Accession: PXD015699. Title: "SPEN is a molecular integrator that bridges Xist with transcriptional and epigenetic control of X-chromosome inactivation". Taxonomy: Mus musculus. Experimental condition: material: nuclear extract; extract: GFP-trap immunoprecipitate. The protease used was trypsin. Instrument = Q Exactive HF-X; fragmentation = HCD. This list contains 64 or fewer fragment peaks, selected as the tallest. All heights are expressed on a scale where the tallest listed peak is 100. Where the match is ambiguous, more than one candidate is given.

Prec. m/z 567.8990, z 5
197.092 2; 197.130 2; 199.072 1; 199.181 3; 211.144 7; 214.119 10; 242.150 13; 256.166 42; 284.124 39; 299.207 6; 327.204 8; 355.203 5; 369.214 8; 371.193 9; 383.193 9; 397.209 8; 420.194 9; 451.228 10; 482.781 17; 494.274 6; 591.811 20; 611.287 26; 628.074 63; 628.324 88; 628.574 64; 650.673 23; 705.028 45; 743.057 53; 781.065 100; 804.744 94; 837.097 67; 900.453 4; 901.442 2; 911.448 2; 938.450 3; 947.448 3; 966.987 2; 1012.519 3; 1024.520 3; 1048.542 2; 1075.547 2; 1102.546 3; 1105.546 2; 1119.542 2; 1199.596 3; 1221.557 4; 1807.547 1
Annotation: 781.065: y21+++, 804.744: y22+++, 837.097: y23+++, 705.028: y19+++, 256.166: b3, 284.124: int(PAD), 650.673: y18+++, 591.811: y11++, 214.119: int(AAA), 397.209: int(PADL), 327.204: b4, 299.207: a4, 494.274: y4, 966.987: y18-NH3++
ID: IAAAPADLYLRPGSEQPGRPGSHGYVR
P(correct): 90%
Calculated monoisotopic mass: 2834.4576 Da
Bonds covered: 8 of 26
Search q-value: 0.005
Protein match: Nuclear receptor corepressor 1 (Ncor1, Q60974)
Taxon: Mus musculus
Neutral mass: 2834.459 Da
Order not shown by the fragments: I1-A3, D7-L8, L10-Q16, P17-H23, G24-R27